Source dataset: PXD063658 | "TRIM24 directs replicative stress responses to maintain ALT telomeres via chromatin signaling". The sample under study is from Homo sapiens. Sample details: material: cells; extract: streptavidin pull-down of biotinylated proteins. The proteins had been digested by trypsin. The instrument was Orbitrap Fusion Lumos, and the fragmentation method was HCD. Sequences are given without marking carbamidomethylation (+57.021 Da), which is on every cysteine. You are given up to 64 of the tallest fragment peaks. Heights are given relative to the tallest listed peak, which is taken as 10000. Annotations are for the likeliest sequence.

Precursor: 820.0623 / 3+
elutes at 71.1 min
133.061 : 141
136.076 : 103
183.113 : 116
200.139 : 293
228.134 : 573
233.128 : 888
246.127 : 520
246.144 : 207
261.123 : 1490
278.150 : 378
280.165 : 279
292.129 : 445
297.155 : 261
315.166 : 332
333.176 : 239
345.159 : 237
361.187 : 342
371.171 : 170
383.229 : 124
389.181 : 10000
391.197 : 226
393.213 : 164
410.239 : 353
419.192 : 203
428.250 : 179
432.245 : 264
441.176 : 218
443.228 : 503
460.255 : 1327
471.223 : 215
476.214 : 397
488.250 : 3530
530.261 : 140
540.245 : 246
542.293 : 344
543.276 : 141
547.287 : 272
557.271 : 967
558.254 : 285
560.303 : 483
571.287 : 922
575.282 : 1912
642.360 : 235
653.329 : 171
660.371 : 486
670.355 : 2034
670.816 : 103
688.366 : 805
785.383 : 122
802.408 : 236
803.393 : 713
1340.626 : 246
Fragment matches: {"y5 2+": 261.123, "y13": 1340.626, "y13 2+": 670.816, "b3": 345.159, "a2": 246.127}
Best match: CLAAEDVVFIGPDTHAIQAMGDK (prob. 0.60); none of these (prob. 0.40)
Measured neutral mass: 2457.165 Da